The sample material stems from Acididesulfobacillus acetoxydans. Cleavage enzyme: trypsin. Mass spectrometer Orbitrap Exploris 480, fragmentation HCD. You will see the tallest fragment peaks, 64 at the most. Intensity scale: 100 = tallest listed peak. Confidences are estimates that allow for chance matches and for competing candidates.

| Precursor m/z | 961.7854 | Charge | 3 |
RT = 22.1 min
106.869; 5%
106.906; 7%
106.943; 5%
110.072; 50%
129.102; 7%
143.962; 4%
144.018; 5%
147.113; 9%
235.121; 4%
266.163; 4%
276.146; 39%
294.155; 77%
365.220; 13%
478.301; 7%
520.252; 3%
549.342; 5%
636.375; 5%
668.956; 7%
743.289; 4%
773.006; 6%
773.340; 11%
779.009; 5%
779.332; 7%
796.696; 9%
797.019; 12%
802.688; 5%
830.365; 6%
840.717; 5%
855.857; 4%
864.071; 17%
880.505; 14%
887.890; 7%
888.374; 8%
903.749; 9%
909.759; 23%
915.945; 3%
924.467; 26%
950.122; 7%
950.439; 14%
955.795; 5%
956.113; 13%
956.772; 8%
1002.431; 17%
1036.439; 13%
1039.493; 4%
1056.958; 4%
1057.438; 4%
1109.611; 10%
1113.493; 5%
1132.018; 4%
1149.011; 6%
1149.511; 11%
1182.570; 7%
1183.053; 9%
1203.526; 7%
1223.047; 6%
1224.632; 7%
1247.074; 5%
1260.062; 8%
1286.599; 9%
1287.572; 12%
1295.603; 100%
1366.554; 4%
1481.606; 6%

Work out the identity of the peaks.
y(1) +K 147.11, y(3) +AF 365.22, y(4) +L 478.30, y(5) +A 549.34, y(6) +S 636.38, y(8) +PF 880.51, y(10) +TQ 1109.61, y(11) +D 1224.63, y(16)^2 924.47, y(20)^2 1132.02, y(21)^2 +T 1182.57, y(22)^2 +E 1247.07, y(23)^3 +P 864.07, y(24)^3 +H 909.76, b(3) +GVH 294.16, b(5) +PE 520.25, b(10) 1036.44, b(15)^2 830.37, b(16)^2 +D 887.89, b(18)^2 +TQ 1002.43, b(22)^2 1203.53, b(23)^2 +L 1260.06, b(24)^2 +A 1295.60, y(16)-NH3^2 915.95, b(3)-H2O 276.15, b(24)-H2O^2 1286.60, a(2) 129.10, a(3) 266.16, prec-H2O^3 955.80, prec-NH3^3 956.11, int HP 235.12, Imm-H 110.07

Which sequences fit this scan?
GVHPETGENDQRHSDDTQPFSALAFK - high